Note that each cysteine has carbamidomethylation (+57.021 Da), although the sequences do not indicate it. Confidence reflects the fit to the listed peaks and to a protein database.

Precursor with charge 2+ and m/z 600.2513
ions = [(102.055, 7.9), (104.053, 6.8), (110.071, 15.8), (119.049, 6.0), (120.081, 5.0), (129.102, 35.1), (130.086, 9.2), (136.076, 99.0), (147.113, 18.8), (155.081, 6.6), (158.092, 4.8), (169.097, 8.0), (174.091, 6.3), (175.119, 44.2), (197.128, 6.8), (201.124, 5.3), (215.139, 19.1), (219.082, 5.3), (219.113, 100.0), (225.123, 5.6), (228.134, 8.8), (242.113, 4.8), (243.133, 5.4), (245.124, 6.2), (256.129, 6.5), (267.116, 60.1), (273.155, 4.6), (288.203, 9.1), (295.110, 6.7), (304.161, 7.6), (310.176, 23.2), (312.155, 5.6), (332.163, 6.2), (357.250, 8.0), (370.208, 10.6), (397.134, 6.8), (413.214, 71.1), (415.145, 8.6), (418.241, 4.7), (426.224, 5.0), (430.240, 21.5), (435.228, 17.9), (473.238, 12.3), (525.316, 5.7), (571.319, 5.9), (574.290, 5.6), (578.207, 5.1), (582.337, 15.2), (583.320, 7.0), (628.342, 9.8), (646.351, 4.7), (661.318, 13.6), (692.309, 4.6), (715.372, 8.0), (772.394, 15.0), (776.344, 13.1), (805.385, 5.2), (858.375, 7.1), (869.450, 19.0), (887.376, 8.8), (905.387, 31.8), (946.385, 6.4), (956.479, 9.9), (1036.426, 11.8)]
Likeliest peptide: YMEDSTYYK
ID confidence: confident, 99%
Monoisotopic mass: 1198.4852 Da
Explained intensity: 38%
Backbone bonds with an ion: 8 of 8
Protein's organism: Homo sapiens
Neutral mass: 1198.488 Da
Stretches of unproven order: none
Ions assigned: 136.076 (Y immonium) | 267.116 (a2) | 129.102 (y1-H2O) | 905.387 (y7) | 310.176 (y2) | 147.113 (y1) | 661.318 (y5) | 776.344 (y6) | 473.238 (y3) | 1036.426 (y8) | 130.086 (y1-NH3) | 887.376 (y7-H2O) | 102.055 (E immonium) | 104.053 (M immonium) | 295.110 (b2) | 574.290 (y4)

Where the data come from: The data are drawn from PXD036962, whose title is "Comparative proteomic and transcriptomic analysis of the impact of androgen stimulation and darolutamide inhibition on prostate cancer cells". Sample from Homo sapiens. Sample details: strain: VCaP; material: prostate cancer cell line. The digesting enzyme was trypsin. Instrument: Q Exactive Plus (fragmentation by HCD).